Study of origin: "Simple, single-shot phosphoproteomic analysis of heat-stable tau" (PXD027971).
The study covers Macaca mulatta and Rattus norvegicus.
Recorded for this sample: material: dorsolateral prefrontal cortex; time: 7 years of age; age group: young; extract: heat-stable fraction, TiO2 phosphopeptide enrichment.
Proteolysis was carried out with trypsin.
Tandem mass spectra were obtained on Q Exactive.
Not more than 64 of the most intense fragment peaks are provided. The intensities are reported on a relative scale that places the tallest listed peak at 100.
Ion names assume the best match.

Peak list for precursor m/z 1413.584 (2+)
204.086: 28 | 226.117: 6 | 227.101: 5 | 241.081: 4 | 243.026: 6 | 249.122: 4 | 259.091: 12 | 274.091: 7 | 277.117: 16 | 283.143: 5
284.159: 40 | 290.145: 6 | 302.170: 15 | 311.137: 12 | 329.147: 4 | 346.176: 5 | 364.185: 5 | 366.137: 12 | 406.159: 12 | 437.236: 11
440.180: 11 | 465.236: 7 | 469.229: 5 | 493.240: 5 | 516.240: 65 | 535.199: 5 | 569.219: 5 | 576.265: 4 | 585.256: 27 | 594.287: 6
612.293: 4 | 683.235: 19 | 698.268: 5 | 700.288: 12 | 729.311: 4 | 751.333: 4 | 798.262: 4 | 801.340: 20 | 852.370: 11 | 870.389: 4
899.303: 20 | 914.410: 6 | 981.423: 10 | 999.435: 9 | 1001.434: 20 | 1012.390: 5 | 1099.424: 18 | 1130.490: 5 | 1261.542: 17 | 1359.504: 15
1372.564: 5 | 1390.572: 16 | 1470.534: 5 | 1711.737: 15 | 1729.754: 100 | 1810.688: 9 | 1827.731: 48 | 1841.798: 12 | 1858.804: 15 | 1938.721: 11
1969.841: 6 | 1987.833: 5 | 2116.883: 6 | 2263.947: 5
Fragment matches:
ion	m/z
y15-H3PO4	1729.75
y4	516.24
y15	1827.73
b3-H2O	284.16
y5-H3PO4	585.26
y7-H3PO4	801.34
y7	899.30
y9-H3PO4	1001.43
y5	683.24
y9	1099.42
y11-H3PO4	1261.54
int. FE	277.12
y12-H3PO4	1390.57
b3	302.17
y11	1359.50
y16-H3PO4	1858.80
int. YF	311.14
int. FEE	406.16
y6-H3PO4	700.29
int. EE	259.09
b7-H2O	852.37
a4	437.24
int. YFE	440.18
b8-H2O	981.42
b8	999.44
y15-NH3	1810.69
b4	465.24
y8-H3PO4	914.41
y2	290.15
y18-H3PO4	2116.88
b5-H2O	594.29
int. FEEE	535.20
y17-H3PO4	1987.83
int. YFEE	569.22
y19-H3PO4	2263.95
int. EPEL	469.23
int. EP	227.10
int. YF-CO	283.14
y12-H2O	1470.53
y8	1012.39
y10-H3PO4	1130.49
int. SLY	364.19
int. SLY-H2O	346.18
b7	870.39
int. PELEME	729.31
y6	798.26
b5	612.29
int. FE-CO	249.12
int. EE-H2O	241.08
Best match: TSLYFEEEPELEMESLTDS(ph)PEDR, probability 99%
Modifications: phosphorylation on S19 | Calculated mass: 2825.1514 Da | Intensity explained: 84% | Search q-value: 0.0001